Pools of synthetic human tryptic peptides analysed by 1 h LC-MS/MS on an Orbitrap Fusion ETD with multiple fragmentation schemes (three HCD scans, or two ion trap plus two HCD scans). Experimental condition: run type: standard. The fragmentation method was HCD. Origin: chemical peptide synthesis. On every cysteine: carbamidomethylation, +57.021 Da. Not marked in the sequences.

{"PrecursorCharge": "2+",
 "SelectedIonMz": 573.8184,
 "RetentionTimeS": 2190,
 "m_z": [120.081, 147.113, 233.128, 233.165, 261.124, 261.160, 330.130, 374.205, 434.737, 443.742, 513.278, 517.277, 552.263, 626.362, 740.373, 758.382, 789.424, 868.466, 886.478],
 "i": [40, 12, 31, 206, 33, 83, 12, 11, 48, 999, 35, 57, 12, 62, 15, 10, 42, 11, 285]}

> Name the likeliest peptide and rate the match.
{"LFPYLTQHK": "confident"}

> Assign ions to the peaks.
120.081: imm. F
147.113: y1
233.128: internal-PY-CO
233.165: a2
261.124: internal-PY
261.160: b2
374.205: internal-PYL
434.737: y7-H2O(2+)
443.742: y7(2+)
513.278: y4
517.277: y8(2+)
626.362: y5
740.373: internal-PYLTQH
789.424: y6
868.466: y7-H2O
886.478: y7

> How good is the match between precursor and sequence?
Computed m/z 573.8189, giving -0.9 ppm error.

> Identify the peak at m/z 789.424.
m/z 789.424 represents y6, namely the last 6 residues (YLTQHK), charge 1+.

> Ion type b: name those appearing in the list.
b2.